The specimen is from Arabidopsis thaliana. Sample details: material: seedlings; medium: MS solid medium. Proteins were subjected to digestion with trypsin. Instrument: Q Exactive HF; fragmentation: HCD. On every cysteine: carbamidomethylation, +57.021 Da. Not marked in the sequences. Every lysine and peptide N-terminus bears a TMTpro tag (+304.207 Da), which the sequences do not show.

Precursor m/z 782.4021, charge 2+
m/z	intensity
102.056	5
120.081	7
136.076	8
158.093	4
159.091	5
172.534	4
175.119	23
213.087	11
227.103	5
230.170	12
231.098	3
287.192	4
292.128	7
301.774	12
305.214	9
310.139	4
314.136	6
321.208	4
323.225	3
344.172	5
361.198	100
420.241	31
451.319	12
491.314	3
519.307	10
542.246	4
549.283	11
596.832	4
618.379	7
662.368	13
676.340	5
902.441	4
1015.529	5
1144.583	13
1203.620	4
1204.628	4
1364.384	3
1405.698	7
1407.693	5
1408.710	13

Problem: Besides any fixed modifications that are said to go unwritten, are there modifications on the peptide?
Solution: No reportable modification.

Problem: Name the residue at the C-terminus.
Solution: That is arginine (R).

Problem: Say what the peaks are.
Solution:
175.119 y1
361.198 y2
676.340 y5
902.441 y7
1015.529 y8
1144.583 y9
420.241 b1
549.283 b2
662.368 b3
1203.620 b8
158.093 y1-NH3
344.172 y2-NH3
227.103 int PE
314.136 int PES
542.246 int PESID
102.056 immonium E
159.091 immonium W
305.214 tag ion
1204.628 b8 13C

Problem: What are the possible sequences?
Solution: DELPESIDWR
Estimated probability: 99%